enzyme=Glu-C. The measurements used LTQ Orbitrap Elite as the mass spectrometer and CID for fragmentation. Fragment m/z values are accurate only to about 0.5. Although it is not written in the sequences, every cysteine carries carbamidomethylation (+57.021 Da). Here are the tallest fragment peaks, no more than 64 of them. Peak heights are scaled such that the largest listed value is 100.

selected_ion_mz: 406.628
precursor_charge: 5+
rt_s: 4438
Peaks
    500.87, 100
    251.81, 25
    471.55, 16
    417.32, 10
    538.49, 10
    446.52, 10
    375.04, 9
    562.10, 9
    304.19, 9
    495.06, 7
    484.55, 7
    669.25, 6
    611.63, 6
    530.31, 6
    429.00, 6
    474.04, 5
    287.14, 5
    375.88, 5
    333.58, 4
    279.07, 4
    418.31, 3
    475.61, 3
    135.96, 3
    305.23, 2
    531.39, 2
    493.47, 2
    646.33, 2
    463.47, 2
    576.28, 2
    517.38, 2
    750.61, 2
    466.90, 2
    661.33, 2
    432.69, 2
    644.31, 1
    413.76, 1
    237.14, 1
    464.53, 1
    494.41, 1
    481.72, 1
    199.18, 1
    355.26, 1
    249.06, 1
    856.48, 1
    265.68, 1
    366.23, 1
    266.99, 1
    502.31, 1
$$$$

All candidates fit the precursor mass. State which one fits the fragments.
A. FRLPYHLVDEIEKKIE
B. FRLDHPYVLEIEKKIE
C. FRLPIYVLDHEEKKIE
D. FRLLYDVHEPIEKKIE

Candidate D: FRLLYDVHEPIEKKIE. Matched ions (b and y): 8 for A, 9 for B, 9 for C and 18 for D.

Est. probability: 99%
Annotated peaks: 135.96 immonium Y; 287.14 b2-17; 304.19 b2; 375.04 y9^3+; 417.32 b3; 418.31 b3 isotope; 429.00 y7^2+; 446.52 y11^3+; 493.47 y8^2+; 500.87 y12^3+; 530.31 b4; 531.39 b4 isotope; 538.49 y13^3+; 562.10 y9^2+; 611.63 y10^2+; 669.25 y11^2+